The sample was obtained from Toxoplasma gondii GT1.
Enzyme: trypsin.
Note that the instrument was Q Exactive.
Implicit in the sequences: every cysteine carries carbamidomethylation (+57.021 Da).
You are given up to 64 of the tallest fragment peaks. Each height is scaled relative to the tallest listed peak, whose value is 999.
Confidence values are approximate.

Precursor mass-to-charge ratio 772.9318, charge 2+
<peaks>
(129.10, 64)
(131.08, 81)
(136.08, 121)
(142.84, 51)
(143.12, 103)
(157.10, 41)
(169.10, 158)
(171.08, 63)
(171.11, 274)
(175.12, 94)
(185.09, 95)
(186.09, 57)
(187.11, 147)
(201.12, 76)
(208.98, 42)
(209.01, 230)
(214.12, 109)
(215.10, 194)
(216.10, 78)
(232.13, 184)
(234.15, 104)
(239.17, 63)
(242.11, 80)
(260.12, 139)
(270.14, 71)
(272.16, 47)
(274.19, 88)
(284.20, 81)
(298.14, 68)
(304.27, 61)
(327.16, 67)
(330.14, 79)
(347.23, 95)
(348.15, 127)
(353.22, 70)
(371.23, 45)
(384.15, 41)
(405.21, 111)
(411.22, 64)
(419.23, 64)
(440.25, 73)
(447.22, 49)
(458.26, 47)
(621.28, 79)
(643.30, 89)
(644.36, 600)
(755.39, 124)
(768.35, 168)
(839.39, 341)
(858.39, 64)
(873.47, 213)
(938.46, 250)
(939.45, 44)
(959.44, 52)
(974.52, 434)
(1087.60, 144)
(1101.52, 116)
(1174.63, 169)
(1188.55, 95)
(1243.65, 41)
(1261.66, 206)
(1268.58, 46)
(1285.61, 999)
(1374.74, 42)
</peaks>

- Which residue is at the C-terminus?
  Lysine (K)

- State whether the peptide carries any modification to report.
  No, none to report.

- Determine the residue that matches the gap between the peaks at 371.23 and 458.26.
  The gap is 87.03, which matches serine (S), residue mass 87.03.

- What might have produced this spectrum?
  VALSSLTTQPAEISK (firm, 99%)

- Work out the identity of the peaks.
  644.36 y6; 974.52 y9; 171.11 b2; 873.47 y8; 1261.66 y12; 1174.63 y11; 1087.60 y10; 755.39 y7-NH3; 234.15 y2; 143.12 a2; 347.23 y3; 284.20 b3; 440.25 b5-H2O; 353.22 b4-H2O; 298.14 internal-PAE; 327.16 internal-TQP; 129.10 y1-H2O; 411.22 internal-PAEI; 272.16 internal-ALS; 458.26 b5; 371.23 b4; 1374.74 y13; 1243.65 y12-H2O

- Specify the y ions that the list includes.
  y2, y3, y6, y8, y9, y10, y11, y12 and y13.

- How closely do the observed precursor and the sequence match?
  We calculate m/z 772.9301, so the error is +2.1 ppm.

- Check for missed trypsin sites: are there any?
  Count: 0.

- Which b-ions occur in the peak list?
  b2, b3, b4 and b5.